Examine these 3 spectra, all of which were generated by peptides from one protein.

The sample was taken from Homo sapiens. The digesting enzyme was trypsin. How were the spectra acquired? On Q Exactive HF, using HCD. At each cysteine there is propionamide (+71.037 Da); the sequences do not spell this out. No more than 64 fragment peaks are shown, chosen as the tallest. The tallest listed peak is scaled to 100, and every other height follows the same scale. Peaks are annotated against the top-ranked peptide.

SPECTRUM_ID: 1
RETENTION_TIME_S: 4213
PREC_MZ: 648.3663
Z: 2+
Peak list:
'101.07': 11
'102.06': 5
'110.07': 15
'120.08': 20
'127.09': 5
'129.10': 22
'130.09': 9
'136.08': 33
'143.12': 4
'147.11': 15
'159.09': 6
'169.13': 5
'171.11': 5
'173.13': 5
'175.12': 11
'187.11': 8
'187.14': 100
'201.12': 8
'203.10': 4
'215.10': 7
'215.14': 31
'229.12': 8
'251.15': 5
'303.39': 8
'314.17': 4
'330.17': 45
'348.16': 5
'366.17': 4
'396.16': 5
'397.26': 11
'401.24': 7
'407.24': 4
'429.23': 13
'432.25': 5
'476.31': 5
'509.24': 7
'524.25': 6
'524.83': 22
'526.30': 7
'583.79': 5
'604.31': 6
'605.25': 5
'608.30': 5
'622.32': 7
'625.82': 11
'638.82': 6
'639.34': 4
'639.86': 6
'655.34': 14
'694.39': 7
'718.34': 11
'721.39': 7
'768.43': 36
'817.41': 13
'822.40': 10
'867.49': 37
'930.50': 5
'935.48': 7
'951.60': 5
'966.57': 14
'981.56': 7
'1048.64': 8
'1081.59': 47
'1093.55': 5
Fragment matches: 147.11 (y1) | 397.26 (y3) | 526.30 (y4) | 655.34 (y5) | 768.43 (y6) | 867.49 (y7) | 966.57 (y8) | 1081.59 (y9) | 215.14 (b2) | 330.17 (b3) | 429.23 (b4) | 129.10 (y1-H2O) | 130.09 (y1-NH3) | 187.14 (a2) | 401.24 (a4) | 639.86 (prec-NH3^2) | 187.11 (internal DV-CO) | 201.12 (internal LD-CO) | 215.10 (internal DV) | 229.12 (internal LD) | 251.15 (internal HL) | 314.17 (internal DVV) | 509.24 (internal LEEH) | 102.06 (imm. E) | 110.07 (imm. H)
Leading candidate: TLDVVLEEHLK
Chance of being right: 99%

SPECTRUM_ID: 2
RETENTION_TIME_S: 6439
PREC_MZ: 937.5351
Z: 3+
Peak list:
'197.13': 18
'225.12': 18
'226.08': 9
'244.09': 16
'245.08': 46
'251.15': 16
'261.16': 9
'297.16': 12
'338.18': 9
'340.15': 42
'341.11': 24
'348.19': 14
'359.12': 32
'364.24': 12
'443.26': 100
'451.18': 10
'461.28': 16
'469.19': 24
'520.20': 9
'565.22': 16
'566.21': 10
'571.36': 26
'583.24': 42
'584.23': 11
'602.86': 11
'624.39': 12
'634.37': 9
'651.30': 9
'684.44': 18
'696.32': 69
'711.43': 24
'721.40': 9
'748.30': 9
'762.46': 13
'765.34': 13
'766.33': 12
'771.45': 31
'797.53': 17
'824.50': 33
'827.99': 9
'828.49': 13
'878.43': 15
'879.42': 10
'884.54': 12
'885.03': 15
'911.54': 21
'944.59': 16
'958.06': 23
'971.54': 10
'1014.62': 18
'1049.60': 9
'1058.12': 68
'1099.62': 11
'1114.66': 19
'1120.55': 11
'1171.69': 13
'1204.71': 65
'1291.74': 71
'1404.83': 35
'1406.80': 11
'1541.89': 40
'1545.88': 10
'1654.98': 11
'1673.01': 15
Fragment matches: 443.26 (y4) | 571.36 (y5) | 684.44 (y6) | 797.53 (y7) | 944.59 (y8) | 1204.71 (y10) | 602.86 (y10^2) | 1291.74 (y11) | 1404.83 (y12) | 1541.89 (y13) | 771.45 (y13^2) | 1654.98 (y14) | 827.99 (y14^2) | 884.54 (y15^2) | 958.06 (y16^2) | 1014.62 (y17^2) | 1058.12 (y18^2) | 1114.66 (y19^2) | 1171.69 (y20^2) | 225.12 (b2) | 340.15 (b3) | 469.19 (b4) | 583.24 (b5) | 696.32 (b6) | 1049.60 (y18-NH3^2) | 451.18 (b4-H2O) | 565.22 (b5-H2O) | 566.21 (b5-NH3) | 765.34 (b7-H2O) | 766.33 (b7-NH3) | 878.43 (b8-H2O) | 197.13 (a2) | 226.08 (internal EN-H2O) | 244.09 (internal EN) | 245.08 (internal DE) | 251.15 (internal IH) | 261.16 (internal LF) | 297.16 (internal PAQ) | 338.18 (internal HLS) | 341.11 (internal DEN-H2O) | 348.19 (internal SLF) | 359.12 (internal DEN) | 364.24 (internal LIH) | 461.28 (internal ISLF) | 762.46 (internal PYFLLK) | 828.49 (y14^2 isotope) | 885.03 (y15^2 isotope)
Leading candidate: [-17.0265]-QLDENISLFLIHLSPYFLLKPAQK
Chance of being right: 90%

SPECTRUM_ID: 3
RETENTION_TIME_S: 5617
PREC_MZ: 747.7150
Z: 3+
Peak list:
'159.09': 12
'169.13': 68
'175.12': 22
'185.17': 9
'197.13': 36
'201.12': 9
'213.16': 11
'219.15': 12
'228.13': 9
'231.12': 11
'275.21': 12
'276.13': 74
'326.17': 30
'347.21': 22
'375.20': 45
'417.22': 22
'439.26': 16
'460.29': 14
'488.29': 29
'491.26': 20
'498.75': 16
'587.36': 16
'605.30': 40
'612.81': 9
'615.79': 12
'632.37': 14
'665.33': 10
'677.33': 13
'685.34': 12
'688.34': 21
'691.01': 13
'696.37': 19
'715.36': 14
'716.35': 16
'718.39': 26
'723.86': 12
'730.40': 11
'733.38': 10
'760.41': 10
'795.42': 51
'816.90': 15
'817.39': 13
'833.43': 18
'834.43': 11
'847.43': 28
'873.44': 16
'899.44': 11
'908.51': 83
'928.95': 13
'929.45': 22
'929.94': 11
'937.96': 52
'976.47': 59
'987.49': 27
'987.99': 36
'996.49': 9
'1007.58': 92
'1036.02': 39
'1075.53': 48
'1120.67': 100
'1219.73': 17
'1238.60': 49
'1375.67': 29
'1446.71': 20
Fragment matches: 175.12 (y1) | 491.26 (y4) | 605.30 (y5) | 718.39 (y6) | 847.43 (y7) | 976.47 (y8) | 1075.53 (y9) | 1238.60 (y10) | 1375.67 (y11) | 688.34 (y11^2) | 1446.71 (y12) | 723.86 (y12^2) | 816.90 (y13^2) | 873.44 (y14^2) | 937.96 (y15^2) | 987.49 (y16^2) | 1036.02 (y17^2) | 691.01 (y17^3) | 928.95 (y15-H2O^2) | 929.45 (y15-NH3^2) | 326.17 (internal PVE) | 439.26 (internal IPVE) | 696.37 (internal PVELWA) | 159.09 (imm. W) | 987.99 (y16^2 isotope)
Leading candidate: GIPVELWAHYVEELNSTQR
Chance of being right: 99%

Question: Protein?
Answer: HEAT repeat-containing protein 1 (HEATR1, Q9H583).